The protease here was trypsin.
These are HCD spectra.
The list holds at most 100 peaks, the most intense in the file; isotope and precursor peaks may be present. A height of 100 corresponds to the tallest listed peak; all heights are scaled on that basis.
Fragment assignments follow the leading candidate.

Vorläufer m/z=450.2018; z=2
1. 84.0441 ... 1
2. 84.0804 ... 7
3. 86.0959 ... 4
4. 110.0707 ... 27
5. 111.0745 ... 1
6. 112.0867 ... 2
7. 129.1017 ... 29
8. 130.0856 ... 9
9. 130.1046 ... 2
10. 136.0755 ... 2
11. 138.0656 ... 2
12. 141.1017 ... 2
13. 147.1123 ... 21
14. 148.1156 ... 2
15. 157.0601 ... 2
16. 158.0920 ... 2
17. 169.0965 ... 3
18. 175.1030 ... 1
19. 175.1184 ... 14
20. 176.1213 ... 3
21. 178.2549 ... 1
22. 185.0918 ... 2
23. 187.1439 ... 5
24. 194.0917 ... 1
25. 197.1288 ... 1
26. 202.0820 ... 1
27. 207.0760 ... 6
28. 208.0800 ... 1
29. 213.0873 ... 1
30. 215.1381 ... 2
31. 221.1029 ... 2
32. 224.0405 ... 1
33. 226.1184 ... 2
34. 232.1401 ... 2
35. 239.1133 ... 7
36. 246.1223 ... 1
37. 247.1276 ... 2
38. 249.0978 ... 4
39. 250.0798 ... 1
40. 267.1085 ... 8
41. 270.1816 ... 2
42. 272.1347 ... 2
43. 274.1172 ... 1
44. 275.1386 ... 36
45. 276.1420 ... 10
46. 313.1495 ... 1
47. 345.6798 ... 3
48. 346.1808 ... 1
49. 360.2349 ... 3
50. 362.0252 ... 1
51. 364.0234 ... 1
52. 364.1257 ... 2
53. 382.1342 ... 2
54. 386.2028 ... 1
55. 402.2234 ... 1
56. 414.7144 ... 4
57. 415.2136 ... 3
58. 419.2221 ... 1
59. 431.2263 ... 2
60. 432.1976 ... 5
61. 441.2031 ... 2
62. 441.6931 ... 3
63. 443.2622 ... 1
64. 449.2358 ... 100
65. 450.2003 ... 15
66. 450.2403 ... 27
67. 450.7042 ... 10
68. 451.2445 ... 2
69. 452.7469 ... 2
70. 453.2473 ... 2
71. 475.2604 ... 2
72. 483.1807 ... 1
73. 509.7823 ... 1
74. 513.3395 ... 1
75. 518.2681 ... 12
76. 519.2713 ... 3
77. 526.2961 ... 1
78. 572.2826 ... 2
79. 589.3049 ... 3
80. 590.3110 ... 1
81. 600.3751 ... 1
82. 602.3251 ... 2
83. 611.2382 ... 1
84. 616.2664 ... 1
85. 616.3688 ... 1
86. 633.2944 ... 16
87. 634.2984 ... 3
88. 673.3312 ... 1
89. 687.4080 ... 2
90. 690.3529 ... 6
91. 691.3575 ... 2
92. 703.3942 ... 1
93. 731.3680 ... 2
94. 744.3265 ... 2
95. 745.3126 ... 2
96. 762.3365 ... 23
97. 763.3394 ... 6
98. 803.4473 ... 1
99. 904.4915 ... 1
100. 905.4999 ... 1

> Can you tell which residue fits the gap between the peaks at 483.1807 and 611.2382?
A residue mass of 128.0586, that of glutamine (Q), matches the observed gap of 128.0575.

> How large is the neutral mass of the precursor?
Subtract 1.00728 from the m/z and multiply the result by 2: 898.389 Da.

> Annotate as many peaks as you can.
y1 175.12, y4 518.27, y5 633.29, y6 762.34, b2 267.11, b3 382.13, b4 483.18, b5 611.24, y1-17 158.09, y2-17 272.13, y5-17 616.27, y6-18 744.33, y6-17 745.31, b2-18 249.10, b3-18 364.13, a2 239.11, precursor-17^2 441.69, precursor^2 450.20, imm. E-18 84.04, imm. H 110.07, imm. R-17 112.09, imm. H isotope 111.07, y1 isotope 176.12, precursor^2 isotope 450.70, y4 isotope 519.27, y5 isotope 634.30, y6 isotope 763.34

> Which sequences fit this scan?
HEDTQNR (confident, 99%)

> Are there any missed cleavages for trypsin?
There are none.

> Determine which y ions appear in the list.
y1, y4, y5 and y6.

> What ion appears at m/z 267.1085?
m/z: 267.1085 | Ion: b2 | Description: the first 2 residues (HE), charge 1+